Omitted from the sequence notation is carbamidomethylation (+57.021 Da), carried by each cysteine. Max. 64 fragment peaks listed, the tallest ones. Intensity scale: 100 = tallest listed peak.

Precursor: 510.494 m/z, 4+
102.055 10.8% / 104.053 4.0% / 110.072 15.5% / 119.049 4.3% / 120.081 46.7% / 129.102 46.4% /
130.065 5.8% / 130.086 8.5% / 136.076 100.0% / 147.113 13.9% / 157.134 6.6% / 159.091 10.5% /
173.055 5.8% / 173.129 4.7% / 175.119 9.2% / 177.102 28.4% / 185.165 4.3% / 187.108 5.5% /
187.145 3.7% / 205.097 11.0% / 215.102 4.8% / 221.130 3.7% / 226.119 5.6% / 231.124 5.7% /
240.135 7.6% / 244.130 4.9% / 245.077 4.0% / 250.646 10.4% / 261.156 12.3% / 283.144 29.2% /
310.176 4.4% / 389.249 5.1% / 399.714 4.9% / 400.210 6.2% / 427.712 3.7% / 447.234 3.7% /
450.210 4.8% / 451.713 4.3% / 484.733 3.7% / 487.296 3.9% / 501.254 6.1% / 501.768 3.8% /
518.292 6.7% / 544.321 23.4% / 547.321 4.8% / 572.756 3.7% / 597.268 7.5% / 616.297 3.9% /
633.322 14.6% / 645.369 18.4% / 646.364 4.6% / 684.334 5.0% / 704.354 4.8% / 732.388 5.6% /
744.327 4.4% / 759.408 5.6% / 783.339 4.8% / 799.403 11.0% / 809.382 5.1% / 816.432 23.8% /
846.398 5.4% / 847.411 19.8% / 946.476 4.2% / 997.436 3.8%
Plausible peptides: {"YFSDKHEWVDVDEKNK": 0.99}
Chemical formula: C92H131N23O30
Backbone bonds with an ion: 8 of 15
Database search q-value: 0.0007
Order not fixed by the main ion series: Y1-W8
Matched peaks: {"Imm-E": 102.055, "Imm-H": 110.072, "Imm-F": 120.081, "y1-H2O": 129.102, "y1-NH3": 130.086, "Imm-Y": 136.076, "y1": 147.113, "Imm-W": 159.091, "VD-CO internal": 187.108, "VD internal": 215.102, "y2-NH3": 244.130, "DE internal": 245.077, "y4-H2O^2+": 250.646, "y2": 261.156, "y7^3+": 283.144, "y3": 389.249, "y4": 518.292, "y5-NH3": 616.297, "y5": 633.322, "y6": 732.388, "y7": 847.411, "y8": 946.476}

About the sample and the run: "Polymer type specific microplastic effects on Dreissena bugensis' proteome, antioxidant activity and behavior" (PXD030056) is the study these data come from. The sample comes from Dreissena rostriformis bugensis. The protease here was trypsin. MS used: Q Exactive HF-X.